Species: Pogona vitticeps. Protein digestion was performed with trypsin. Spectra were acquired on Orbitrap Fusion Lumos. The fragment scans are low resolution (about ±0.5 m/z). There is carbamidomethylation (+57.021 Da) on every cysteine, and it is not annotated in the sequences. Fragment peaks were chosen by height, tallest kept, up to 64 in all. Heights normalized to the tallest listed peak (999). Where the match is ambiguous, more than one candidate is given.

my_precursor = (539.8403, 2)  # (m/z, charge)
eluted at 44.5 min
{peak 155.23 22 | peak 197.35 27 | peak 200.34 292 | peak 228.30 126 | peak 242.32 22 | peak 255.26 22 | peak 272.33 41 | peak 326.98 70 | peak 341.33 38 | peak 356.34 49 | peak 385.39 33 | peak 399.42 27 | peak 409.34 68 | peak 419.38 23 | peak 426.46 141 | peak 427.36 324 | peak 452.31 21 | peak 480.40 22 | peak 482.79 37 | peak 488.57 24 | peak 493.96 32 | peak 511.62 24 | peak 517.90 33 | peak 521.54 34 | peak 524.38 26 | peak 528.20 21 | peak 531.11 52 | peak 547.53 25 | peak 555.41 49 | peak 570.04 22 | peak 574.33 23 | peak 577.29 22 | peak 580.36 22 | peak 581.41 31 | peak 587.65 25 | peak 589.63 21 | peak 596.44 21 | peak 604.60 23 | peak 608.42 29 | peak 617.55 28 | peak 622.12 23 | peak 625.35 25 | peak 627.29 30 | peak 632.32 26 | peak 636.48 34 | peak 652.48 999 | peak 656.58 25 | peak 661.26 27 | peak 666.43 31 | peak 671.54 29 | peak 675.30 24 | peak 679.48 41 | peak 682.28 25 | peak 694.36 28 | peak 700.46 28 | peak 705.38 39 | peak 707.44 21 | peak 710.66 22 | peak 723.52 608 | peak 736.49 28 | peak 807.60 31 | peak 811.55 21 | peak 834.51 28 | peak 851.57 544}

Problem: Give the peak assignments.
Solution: 385.39 = y3, 723.52 = y6, 851.57 = y7, 426.46 = y7^2+, 228.30 = b2, 356.34 = b3, 581.41 = b5, 200.34 = a2

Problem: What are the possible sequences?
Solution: INQPKLPLR (90%)

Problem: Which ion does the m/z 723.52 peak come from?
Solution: m/z 723.52, ion y6, the last 6 residues (PKLPLR), charge 1+.

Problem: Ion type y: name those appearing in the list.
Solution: y3, y6 and y7.